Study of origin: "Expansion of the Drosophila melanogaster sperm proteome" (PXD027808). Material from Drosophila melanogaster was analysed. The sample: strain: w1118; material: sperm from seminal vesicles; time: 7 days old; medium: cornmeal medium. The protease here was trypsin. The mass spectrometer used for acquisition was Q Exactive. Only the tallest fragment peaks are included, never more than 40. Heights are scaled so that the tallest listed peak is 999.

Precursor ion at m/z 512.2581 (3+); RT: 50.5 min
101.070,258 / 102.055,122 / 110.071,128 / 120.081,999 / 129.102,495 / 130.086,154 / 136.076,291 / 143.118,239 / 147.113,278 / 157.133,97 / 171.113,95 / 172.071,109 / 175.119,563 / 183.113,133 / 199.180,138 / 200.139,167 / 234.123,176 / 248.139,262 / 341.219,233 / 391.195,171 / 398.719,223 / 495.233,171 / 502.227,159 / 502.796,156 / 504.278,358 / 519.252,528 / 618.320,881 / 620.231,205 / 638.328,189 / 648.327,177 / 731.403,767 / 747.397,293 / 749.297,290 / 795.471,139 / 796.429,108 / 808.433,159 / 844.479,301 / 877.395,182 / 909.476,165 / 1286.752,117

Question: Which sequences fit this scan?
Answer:
1. M[+15.9949]SAENAAILVQSER | confident

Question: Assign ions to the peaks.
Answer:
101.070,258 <imm Q> / 102.055,122 <imm E> / 110.071,128 <none> / 120.081,999 <none> / 129.102,495 <none> / 130.086,154 <none> / 136.076,291 <none> / 143.118,239 <none> / 147.113,278 <none> / 157.133,97 <none> / 171.113,95 <none> / 172.071,109 <none> / 175.119,563 <y(1)> / 183.113,133 <none> / 199.180,138 <none> / 200.139,167 <none> / 234.123,176 <none> / 248.139,262 <none> / 341.219,233 <int. LVQ> / 391.195,171 <y(3)> / 398.719,223 <none> / 495.233,171 <none> / 502.227,159 <y(4)-NH3> / 502.796,156 <none> / 504.278,358 <none> / 519.252,528 <y(4)> / 618.320,881 <y(5)> / 620.231,205 <b(6)> / 638.328,189 <none> / 648.327,177 <none> / 731.403,767 <y(6)> / 747.397,293 <none> / 749.297,290 <none> / 795.471,139 <none> / 796.429,108 <none> / 808.433,159 <none> / 844.479,301 <y(7)> / 877.395,182 <none> / 909.476,165 <none> / 1286.752,117 <none>

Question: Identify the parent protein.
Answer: Male fertility factor kl5 (kl-5, Q5LJN5), residues 3520 to 3533.